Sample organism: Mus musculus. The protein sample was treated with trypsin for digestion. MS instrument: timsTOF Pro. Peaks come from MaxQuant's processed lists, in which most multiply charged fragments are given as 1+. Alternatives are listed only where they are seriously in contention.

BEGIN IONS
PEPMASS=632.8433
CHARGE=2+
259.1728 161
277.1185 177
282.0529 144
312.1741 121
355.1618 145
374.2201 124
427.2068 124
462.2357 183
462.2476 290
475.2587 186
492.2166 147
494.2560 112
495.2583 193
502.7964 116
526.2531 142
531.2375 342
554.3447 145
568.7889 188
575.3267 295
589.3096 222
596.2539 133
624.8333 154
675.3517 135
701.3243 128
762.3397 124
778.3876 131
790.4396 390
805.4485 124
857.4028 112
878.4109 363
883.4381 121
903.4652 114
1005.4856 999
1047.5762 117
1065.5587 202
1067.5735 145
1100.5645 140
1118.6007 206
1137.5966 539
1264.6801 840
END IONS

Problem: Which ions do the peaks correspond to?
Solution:
y4	462.2476
b4	475.2587
b9-H2O 2+	494.2560
b5	589.3096
y7	790.4396
b9	1005.4856
y9	1065.5587
b10-H2O	1100.5645
b10	1118.6007

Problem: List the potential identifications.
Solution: KAFQNTLSDLK
Estimated confidence: near certain